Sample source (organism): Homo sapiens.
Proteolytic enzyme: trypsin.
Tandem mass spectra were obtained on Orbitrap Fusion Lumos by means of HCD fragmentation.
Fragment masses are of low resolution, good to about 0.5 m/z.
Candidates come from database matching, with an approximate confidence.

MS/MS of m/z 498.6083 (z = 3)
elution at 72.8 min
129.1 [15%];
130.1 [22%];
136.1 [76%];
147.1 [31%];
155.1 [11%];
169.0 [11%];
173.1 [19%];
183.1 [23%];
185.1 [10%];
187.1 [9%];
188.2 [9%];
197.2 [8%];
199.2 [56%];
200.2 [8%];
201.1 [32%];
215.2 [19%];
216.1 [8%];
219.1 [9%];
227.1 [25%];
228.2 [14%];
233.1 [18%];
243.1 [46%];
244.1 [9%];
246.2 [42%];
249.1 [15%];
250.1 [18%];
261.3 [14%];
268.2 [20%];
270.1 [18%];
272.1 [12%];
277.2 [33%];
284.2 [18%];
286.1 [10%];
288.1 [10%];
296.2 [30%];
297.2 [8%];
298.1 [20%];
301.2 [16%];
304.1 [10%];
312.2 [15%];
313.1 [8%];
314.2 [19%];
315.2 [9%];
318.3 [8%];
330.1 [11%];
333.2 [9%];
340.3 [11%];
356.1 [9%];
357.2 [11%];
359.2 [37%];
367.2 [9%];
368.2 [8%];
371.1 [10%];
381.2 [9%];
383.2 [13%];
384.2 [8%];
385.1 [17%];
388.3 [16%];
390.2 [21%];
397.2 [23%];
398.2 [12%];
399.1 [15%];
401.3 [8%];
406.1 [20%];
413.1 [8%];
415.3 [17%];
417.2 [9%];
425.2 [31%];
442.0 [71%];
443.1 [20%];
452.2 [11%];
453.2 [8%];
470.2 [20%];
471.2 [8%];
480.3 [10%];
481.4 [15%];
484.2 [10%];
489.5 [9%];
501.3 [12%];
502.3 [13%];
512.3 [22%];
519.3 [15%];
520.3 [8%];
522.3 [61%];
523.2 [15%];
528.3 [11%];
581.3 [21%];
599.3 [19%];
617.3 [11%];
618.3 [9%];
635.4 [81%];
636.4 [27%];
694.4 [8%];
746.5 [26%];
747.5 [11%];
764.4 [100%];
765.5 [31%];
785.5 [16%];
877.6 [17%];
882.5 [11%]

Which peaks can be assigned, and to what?
m/z 129.1: y1-H2O+
m/z 130.1: y1-NH3+
m/z 136.1: Imm-Y
m/z 147.1: y1+
m/z 173.1: a2+
m/z 183.1: b2-H2O+
m/z 201.1: b2+
m/z 246.2: y2+
m/z 296.2: b3-H2O+
m/z 314.2: b3+
m/z 359.2: y3+
m/z 522.3: y4+
m/z 523.2: y4+ iso1
m/z 617.3: b6+ or y5-H2O+
m/z 635.4: y5+
m/z 636.4: y5+ iso1
m/z 764.4: y6+
m/z 765.5: y6+ iso1
m/z 877.6: y7+

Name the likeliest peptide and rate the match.
  EALESSLELYLVK [very high, 99%]